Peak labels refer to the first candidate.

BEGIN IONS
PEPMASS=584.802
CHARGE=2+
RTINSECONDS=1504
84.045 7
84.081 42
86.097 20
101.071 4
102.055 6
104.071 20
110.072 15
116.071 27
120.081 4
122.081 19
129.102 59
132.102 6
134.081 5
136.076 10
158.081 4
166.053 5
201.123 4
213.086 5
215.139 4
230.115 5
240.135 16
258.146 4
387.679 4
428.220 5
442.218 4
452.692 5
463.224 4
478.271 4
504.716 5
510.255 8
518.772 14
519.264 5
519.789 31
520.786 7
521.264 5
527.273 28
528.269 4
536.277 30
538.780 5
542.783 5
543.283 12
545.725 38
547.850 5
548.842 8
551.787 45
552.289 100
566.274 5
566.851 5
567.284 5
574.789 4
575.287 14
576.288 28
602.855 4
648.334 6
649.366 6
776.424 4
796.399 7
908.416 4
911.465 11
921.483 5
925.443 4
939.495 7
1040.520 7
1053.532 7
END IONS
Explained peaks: 116.071 y1, 230.115 y2, 521.264 y4, 649.366 y5, 911.465 y7, 1040.520 y8, 258.146 b2, 648.334 b5, 776.424 b6, 939.495 b7, 1053.532 b8, 527.273 b8^2+, 213.086 y2-17, 240.135 b2-18, 921.483 b7-18, 576.288 precursor-17^2+, 84.045 immonium E-18, 84.081 immonium K-17, 102.055 immonium E, 120.081 immonium F, 136.076 immonium Y
Proposed sequence: KEFDKKYNP (confidence 99%)
PTMs: none | Elemental formula: C54H81N13O16 | Monoisotopic mass: 1167.5924 Da | Cleavages seen: 7 of 8 | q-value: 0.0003 | Observed mass: 1167.589 Da

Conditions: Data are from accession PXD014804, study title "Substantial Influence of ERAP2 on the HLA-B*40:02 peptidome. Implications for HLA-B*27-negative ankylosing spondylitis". Material from Homo sapiens was analysed. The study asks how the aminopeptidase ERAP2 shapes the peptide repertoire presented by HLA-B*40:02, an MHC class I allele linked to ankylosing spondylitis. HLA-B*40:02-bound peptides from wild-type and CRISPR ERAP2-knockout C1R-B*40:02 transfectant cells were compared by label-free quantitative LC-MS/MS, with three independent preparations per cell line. The sample: strain: HMy2.C1R transfected with HLA-B*40:02; material: B lymphoblastoid cells; extract: HLA class I-bound peptides (W6/32 immunoaffinity, acid elution). No enzymatic digestion preceded the measurement of these peptides. These are HCD spectra acquired on Q Exactive.